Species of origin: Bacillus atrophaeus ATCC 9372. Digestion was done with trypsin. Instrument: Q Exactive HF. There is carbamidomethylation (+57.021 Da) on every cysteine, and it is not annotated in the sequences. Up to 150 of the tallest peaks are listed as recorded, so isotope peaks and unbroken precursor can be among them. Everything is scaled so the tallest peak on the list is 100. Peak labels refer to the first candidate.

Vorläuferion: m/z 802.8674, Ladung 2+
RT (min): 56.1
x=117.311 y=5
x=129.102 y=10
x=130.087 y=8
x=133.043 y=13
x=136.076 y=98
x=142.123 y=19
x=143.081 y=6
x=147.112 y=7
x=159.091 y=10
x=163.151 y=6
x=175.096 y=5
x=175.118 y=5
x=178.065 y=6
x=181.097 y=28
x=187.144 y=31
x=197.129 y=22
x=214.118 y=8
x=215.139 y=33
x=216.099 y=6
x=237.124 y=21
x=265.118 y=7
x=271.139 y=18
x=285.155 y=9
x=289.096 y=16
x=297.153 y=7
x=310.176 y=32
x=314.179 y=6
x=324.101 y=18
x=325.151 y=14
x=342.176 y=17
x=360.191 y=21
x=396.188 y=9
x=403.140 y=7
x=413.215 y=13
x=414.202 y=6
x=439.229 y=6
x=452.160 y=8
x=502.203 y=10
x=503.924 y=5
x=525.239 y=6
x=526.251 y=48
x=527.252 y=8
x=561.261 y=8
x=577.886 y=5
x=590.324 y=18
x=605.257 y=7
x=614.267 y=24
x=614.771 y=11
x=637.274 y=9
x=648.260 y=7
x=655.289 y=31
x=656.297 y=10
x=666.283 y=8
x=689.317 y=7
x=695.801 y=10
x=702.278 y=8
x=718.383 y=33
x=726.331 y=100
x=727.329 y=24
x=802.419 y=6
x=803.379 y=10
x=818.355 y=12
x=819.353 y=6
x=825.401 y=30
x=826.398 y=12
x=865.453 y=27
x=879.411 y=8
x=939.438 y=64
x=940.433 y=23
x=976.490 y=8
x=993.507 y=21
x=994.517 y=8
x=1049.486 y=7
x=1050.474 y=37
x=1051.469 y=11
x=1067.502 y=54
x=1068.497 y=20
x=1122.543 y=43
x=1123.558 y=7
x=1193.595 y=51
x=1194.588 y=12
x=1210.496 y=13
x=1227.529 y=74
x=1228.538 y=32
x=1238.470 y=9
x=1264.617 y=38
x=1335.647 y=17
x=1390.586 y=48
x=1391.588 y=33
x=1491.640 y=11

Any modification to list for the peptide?
No, none.

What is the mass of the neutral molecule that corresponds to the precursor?
1603.720 Da, i.e. (m/z − 1.00728) × 2.

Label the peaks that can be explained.
129.102 y1-H2O | 130.087 y1-NH3 | 133.043 C(cam) immonium | 136.076 Y immonium | 147.112 y1 | 187.144 a2 | 197.129 b2-H2O | 214.118 internal NV | 215.139 b2 | 237.124 internal TY-CO | 265.118 internal TY | 285.155 internal NVA | 289.096 internal CQ | 310.176 y2 | 324.101 internal YC | 360.191 b3-H2O | 403.140 internal CQN | 452.160 internal YCQ | 502.203 internal CQNV | 525.239 y9-H2O(2+) | 526.251 y4 | 527.252 y4 iso1 | 605.257 y10-H2O(2+) | 614.267 y10(2+) | 614.771 y10(2+) iso1 | 637.274 y5-H2O | 655.289 y5 | 656.297 y5 iso1 | 666.283 b5 | 695.801 y11(2+) | 726.331 y6 | 727.329 y6 iso1 | 825.401 y7 | 826.398 y7 iso1 | 879.411 b7 | 939.438 y8 | 940.433 y8 iso1 | 1049.486 y9-H2O | 1050.474 y9-NH3 | 1051.469 y9-NH3 iso1 | 1067.502 y9 | 1068.497 y9 iso1 | 1210.496 y10-NH3 | 1227.529 y10 | 1228.538 y10 iso1 | 1390.586 y11 | 1391.588 y11 iso1 | 1491.640 y12

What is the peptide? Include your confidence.
ITYCQNVAESEYK, 0.99
Probable second peptide in the scan: AAQAAAEQFGAGTASVR (2+), giving 143.081 b2 | 175.118 y1 | 271.139 b3 | 342.176 b4 | 413.215 b5 | 590.324 y6 | 718.383 y8 | 865.453 y9 | 993.507 y10 | 1193.595 y12